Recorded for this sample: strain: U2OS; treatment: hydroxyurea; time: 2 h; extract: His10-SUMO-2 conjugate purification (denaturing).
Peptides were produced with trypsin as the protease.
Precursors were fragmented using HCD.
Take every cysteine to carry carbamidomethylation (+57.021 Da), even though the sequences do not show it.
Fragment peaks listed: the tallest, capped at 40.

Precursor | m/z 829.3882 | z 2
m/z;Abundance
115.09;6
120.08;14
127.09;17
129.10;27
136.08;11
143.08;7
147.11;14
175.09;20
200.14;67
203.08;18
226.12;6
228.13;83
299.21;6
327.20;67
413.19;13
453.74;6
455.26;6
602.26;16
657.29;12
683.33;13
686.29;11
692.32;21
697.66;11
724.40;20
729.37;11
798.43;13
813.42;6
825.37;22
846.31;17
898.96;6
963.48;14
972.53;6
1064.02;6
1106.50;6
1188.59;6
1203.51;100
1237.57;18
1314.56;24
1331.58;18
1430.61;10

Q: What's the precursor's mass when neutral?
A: 1656.762 Da, the result of (m/z minus 1.00728) times 2.

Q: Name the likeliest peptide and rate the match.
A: NLVQPFICTYCDK - almost certain, 99%

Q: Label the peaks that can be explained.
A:
1203.51 y9
228.13 b2
327.20 b3
200.14 a2
129.10 y1-H2O
1314.56 y10-NH3
1331.58 y10
846.31 y6
602.26 y9++
147.11 y1
120.08 imm F
657.29 y10-H2O++
136.08 imm Y
686.29 y5
226.12 QP internal
299.21 a3
455.26 b4

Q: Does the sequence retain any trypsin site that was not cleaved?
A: It has none.

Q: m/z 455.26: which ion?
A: What appears at m/z 455.26 is b4, namely the first 4 residues (NLVQ), charge 1+.